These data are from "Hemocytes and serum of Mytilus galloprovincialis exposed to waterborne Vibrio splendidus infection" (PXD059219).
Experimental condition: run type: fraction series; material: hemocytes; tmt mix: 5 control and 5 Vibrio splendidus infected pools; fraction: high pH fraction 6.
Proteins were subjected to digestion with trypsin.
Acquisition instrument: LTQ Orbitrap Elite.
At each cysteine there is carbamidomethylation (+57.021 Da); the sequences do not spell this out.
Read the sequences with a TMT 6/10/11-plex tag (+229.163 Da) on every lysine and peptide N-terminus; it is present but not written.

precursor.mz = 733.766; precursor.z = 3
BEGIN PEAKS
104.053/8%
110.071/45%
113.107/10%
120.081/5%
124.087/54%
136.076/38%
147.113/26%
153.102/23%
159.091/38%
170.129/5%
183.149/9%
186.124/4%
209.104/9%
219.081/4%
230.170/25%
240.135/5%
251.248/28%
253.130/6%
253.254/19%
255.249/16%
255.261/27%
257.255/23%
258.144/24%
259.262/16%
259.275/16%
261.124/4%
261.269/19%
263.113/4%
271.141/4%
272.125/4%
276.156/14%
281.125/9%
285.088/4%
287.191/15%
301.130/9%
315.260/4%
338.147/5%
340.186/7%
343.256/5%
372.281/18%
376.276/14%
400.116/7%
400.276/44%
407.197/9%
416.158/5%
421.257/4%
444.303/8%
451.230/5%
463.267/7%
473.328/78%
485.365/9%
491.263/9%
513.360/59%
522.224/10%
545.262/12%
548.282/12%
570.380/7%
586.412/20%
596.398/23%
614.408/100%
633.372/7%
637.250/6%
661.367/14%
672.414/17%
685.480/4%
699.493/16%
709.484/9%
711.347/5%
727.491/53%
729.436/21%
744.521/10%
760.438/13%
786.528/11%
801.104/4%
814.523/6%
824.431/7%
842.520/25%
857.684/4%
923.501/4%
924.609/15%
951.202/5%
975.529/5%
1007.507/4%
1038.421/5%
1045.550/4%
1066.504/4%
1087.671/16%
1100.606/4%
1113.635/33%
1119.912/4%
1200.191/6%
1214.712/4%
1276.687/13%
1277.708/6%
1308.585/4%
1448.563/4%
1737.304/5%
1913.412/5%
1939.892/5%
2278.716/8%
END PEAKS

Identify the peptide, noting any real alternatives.
LTIDGIVGDYHTVIPK
Confidence: 0.99
Alternative assignments: none

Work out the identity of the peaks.
110.071 immonium H, 136.076 immonium Y, 230.170 cleaved tag, 272.125 internal-VGD, 315.260 a1, 343.256 b1, 376.276 y1, 416.158 internal-DYH, 444.303 b2, 473.328 y2, 586.412 y3, 672.414 b4, 685.480 y4, 729.436 b5, 786.528 y5, 814.523 a6, 842.520 b6, 1113.635 b9

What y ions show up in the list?
y1, y2, y3, y4 and y5.

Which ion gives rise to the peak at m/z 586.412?
m/z 586.412: y3, the last 3 residues (IPK), charge 1+.

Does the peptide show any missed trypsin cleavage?
Missed cleavages: none.

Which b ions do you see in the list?
b1, b2, b4, b5, b6 and b9.